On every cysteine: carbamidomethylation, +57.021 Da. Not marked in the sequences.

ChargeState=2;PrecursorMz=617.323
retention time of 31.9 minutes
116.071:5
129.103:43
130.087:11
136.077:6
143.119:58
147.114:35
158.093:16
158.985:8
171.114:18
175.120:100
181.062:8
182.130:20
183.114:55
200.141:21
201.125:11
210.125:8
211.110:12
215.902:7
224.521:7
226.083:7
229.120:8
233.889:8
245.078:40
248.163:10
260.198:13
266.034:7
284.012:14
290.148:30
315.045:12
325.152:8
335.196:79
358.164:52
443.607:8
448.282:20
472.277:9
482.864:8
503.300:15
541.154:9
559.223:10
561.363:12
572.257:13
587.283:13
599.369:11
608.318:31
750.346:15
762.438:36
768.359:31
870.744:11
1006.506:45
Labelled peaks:
* 147.11 = y(1) +K
* 248.16 = y(2) +T
* 335.20 = y(3) +S
* 448.28 = y(4) +I
* 561.36 = y(5) +L
* 762.44 = y(7) +NS
* 1006.51 = y(9) +DE
* 129.10 = y(1)-H2O
* 130.09 = y(1)-NH3
* 210.13 = b(2)-H2O
* 211.11 = b(2)-NH3
* 325.15 = b(3)-H2O
* 768.36 = b(7)-H2O
* 200.14 = a(2)
* 608.32 = prec-H2O^2+
Top hit: QVDENSLISTK
Match confidence: 99%
Not ruled out: none in contention
Mods: none
Calculated mass: 1232.6248 Da
Explained intensity: 39%
Backbone bonds with an ion: 7 of 10
Taxon: Homo sapiens

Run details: Sample species: Homo sapiens. Protease used: trypsin. Fragmented using HCD.